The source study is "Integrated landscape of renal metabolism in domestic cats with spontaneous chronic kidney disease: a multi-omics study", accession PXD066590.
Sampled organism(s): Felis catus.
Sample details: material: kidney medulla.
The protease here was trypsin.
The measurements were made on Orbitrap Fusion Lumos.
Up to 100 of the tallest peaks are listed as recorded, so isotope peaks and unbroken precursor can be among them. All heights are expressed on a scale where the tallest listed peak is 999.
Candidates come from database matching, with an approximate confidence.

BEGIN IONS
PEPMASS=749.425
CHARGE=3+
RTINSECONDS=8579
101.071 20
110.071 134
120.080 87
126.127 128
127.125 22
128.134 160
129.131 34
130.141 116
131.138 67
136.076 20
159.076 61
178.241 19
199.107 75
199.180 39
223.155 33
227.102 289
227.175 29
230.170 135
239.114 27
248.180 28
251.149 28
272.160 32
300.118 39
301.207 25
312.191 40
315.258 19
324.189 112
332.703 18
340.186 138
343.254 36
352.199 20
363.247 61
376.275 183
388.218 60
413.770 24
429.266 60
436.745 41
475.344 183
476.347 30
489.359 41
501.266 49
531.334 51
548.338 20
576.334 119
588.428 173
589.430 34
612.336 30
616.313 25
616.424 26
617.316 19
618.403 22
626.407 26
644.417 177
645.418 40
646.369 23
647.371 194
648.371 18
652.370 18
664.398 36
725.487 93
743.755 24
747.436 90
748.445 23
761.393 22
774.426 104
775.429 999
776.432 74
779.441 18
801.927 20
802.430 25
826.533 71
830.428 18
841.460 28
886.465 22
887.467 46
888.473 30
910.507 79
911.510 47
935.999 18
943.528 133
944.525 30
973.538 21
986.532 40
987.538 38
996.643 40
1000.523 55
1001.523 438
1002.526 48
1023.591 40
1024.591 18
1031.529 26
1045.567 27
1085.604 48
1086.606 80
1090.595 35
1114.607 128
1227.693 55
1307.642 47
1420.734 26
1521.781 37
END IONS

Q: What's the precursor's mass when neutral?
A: It comes to 2245.253 Da, via (m/z − 1.00728) × 3.

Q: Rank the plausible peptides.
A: (+229.16)-LTSLPSDFC(+57.02)GLTHLVK(+229.16)
Confidence: almost certain
Other possibilities: -

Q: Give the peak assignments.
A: imm H at 110.07, imm F at 120.08, reporter at 126.13, reporter at 127.13, reporter at 128.13, reporter at 129.13, reporter at 130.14, reporter at 131.14, cleaved tag at 230.17, int. GLT at 272.16, int. PSD at 300.12, a1 at 315.26, b1 at 343.25, int. LTH at 352.20, y4 2+ at 363.25, y1 at 376.28, y5 2+ at 413.77, y2 at 475.34, y2 13C at 476.35, b3 at 531.33, y3 at 588.43, y3 13C at 589.43, a4 at 616.42, b4-H2O at 626.41, b4 at 644.42, b4 13C at 645.42, y9 2+ at 652.37, y4 at 725.49, y12 2+ at 801.93, y12 2+ 13C at 802.43, y5 at 826.53, b14 2+ at 886.47, b15 2+ at 936.00, b7 at 943.53, b7 13C at 944.53, y7 at 996.64, b8 at 1090.60, b10 at 1307.64, b11 at 1420.73, b12 at 1521.78
Likely also present: (+229.16)-SSPDLTGVVHIYEELK(+229.16) [z=3] - y2 at 489.36, b4 at 616.31, y3 at 618.40, b7 at 887.47, y5 at 910.51, b8 at 986.53, y6 at 1023.59, b9 at 1085.60